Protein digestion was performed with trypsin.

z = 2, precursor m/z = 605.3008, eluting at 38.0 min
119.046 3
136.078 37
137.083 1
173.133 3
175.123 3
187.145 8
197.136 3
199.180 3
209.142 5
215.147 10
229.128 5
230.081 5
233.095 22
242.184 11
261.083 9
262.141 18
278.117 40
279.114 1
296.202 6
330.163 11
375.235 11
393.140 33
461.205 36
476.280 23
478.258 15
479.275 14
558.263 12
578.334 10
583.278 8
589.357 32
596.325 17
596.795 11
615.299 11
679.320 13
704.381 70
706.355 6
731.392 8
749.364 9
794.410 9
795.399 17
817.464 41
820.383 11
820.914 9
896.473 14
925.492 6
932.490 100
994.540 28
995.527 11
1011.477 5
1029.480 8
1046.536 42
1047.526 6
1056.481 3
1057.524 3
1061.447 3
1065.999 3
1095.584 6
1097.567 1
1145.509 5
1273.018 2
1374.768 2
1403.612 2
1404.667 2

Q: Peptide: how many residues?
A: Residues: 10.

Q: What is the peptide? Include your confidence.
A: YNDIDLTIDK [99%]

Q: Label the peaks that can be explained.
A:
m/z 136.08: Y immonium
m/z 137.08: Y immonium M+1
m/z 230.08: int ND
m/z 261.08: b2-NH3
m/z 262.14: y2
m/z 278.12: b2
m/z 330.16: int DLT
m/z 393.14: b3
m/z 476.28: y4
m/z 589.36: y5
m/z 596.80: p-NH3²⁺
m/z 704.38: y6
m/z 817.46: y7
m/z 932.49: y8
m/z 1046.54: y9
m/z 1047.53: y9 M+1